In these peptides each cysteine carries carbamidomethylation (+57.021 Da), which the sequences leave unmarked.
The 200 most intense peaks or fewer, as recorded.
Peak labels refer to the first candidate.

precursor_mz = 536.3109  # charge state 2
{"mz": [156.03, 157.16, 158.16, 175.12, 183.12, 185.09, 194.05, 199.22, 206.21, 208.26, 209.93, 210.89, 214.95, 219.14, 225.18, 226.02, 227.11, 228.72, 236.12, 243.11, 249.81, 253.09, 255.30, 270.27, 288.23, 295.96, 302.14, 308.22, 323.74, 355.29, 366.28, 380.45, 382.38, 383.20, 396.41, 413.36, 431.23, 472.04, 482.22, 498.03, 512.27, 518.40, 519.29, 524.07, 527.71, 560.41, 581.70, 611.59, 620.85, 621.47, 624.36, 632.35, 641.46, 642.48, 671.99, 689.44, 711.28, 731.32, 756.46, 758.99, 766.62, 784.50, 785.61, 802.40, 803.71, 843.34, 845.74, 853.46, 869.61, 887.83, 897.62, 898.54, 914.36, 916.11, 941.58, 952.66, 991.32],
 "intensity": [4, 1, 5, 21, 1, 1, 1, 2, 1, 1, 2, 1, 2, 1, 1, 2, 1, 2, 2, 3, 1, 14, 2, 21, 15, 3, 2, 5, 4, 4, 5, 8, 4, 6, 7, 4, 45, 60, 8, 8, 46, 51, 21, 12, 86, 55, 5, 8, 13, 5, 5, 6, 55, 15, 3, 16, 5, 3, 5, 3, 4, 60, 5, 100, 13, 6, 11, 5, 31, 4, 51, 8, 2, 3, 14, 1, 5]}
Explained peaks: 175.12 -> y1 | 288.23 -> y2 | 431.23 -> y3 | 560.41 -> y4 | 689.44 -> y5 | 802.40 -> y6 | 270.27 -> b2 | 512.27 -> b4 | 641.46 -> b5 | 784.50 -> b6 | 897.62 -> b7 | 158.16 -> y1-NH3 | 413.36 -> y3-H2O | 941.58 -> y7-NH3 | 366.28 -> b3-NH3 | 624.36 -> b5-NH3 | 766.62 -> b6-H2O | 355.29 -> a3 | 756.46 -> a6 | 527.71 -> precursor-H2O++ | 642.48 -> b5 isotope | 785.61 -> b6 isotope | 898.54 -> b7 isotope
Matches:
1. LRIEEE[+14.0157]IR (fairly confident)
Modified residues: methylation on E6
Molecular formula: C46H82N14O15
Calculated mass: 1070.6084 Da
Error: -1.1 ppm
Matched intensity: 63%
Cleavages seen: 6 of 7
Protein match: Plectin (PLEC, Q15149)
Protein's organism: Homo sapiens
Order not shown by the fragments: L1-R2

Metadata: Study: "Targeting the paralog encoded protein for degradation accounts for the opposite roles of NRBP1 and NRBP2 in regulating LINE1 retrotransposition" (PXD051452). Taxon: Homo sapiens. Conditions of this sample: strain: MCF-7; material: cells; extract: immunoprecipitate, in-gel trypsin digest. Enzymatic digestion was performed using trypsin. Fragment tolerance: 0.5 m/z.